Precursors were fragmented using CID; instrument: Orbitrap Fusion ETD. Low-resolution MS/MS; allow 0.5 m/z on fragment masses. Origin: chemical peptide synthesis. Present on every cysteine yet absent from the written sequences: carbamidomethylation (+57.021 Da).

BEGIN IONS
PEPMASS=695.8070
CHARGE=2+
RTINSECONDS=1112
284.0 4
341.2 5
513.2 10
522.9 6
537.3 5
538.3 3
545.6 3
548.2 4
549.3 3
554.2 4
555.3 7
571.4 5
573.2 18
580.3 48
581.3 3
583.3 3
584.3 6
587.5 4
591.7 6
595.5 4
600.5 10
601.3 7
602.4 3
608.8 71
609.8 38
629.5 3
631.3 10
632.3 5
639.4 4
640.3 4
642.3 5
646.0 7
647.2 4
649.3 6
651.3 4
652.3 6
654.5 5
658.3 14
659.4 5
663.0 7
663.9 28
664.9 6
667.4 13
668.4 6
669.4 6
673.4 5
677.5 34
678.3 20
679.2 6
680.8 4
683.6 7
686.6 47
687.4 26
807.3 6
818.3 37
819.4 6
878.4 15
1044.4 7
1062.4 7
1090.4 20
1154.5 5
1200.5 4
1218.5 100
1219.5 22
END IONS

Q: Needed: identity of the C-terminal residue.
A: The residue is glycine (G).

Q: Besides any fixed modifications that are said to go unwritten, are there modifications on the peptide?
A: Yes. Modification entry: oxidation on M6.

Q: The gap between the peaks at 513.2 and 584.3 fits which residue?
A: The gap comes to 71.1. The residue that fits is alanine (A), residue mass 71.0.

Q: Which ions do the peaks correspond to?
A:
ion	m/z
y5+	513.2
y6+	584.3
y8+	818.3
y11++	580.3
y12++	608.8
b6+	573.2
b8+	807.3
b9+	878.4
b11+	1090.4
b12+	1218.5
b13++	658.3
y3-NH3+	284.0
y10-H2O+	1044.4
b6-H2O+	555.3
b12-H2O+	1200.5
a7+	642.3
parent-H2O++	686.6
y8+ M+1	819.4
b12+ M+1	1219.5

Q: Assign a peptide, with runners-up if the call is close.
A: SSGPPM[+15.9949]PHAPDQPG (secure, 99%)